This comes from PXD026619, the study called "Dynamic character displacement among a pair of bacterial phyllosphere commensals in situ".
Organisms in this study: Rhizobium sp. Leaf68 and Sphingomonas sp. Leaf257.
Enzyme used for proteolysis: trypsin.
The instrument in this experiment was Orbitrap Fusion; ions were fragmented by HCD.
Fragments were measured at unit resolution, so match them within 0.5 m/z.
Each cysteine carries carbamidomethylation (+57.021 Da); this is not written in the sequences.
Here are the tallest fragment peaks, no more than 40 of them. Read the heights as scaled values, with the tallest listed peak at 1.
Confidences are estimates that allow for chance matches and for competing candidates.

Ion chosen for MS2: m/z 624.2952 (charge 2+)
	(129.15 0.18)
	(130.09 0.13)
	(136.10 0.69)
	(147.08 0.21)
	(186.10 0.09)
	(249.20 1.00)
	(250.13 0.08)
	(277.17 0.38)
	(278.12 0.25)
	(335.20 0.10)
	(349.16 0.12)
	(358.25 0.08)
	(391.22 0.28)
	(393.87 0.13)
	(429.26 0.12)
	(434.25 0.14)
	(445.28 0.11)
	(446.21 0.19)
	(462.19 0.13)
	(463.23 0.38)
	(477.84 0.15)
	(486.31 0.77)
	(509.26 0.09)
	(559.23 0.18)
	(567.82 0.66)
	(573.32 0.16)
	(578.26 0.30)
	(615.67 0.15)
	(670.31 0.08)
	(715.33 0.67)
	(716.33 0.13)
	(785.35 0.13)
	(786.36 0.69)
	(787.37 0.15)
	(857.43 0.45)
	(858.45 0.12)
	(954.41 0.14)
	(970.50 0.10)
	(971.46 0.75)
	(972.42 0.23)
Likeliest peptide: LYNAAHDQGMK (confident)
Mods: none | Formula: C53H82N16O17S | Calculated mass: 1246.5765 Da | Matched intensity: 91% | Backbone bonds with an ion: 10 of 10 | Observed mass: 1246.576 Da | Residues whose order the peaks leave open: none
Peak assignments: a2 at 249.20 | y9²⁺ at 486.31 | y9 at 971.46 | y7 at 786.36 | Imm-Y at 136.10 | y6 at 715.33 | y10²⁺ at 567.82 | y8 at 857.43 | y4 at 463.23 | b2 at 277.17 | y5 at 578.26 | b3 at 391.22 | y2 at 278.12 | y9 M+1 at 972.42 | y1 at 147.08 | y4-NH3 at 446.21 | y1-H2O at 129.15 | y7 M+1 at 787.37 | a4 at 434.25 | y9-NH3 at 954.41 | y6 M+1 at 716.33 | b4 at 462.19 | b7 at 785.35 | y7²⁺ at 393.87 | y8²⁺ at 429.26 | y8 M+1 at 858.45 | y6-H2O²⁺ at 349.16 | y4-H2O or b4-NH3 at 445.28 | y3 at 335.20 | b9 at 970.50 | b6 at 670.31 | y6²⁺ at 358.25